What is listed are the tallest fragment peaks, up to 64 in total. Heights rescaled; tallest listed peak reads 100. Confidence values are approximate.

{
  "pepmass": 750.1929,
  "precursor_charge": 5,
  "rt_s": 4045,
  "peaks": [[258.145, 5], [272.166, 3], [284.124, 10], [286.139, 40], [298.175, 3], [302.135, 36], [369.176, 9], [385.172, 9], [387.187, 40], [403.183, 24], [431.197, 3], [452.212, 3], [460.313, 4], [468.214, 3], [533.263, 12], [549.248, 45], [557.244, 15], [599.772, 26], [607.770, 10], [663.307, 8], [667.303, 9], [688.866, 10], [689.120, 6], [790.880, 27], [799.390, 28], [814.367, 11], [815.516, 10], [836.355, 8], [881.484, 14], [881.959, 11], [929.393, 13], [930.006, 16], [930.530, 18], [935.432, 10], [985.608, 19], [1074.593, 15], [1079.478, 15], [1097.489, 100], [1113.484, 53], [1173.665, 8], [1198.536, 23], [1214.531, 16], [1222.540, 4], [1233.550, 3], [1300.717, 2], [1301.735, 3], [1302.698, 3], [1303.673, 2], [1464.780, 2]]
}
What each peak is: 460.313 -> y4, 533.263 -> b14 3+, 790.880 -> b14-NH3 2+, 799.390 -> b14 2+, 881.484 -> y16 2+, 930.006 -> y17 2+, 1074.593 -> y10, 1173.665 -> y11, 1233.550 -> b11-NH3, 1301.735 -> y12, 1464.780 -> y13
Possible sequences:
#1 QYLSSHSSVFNHPLPPPPPVTYQVGYGHLSTLVK	60%
Measured neutral mass: 3745.928 Da

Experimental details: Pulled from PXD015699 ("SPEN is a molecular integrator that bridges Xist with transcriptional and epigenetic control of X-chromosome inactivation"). The material is from Mus musculus. Nuclear extracts from 50 million cells, sonication and Benzonase digestion, overnight GFP-trap magnetic agarose immunoprecipitation, five washes. Sample details: material: nuclear extract; extract: GFP-trap immunoprecipitate. Enzyme: trypsin. Instrument used: Q Exactive HF-X. Fragmentation used: HCD.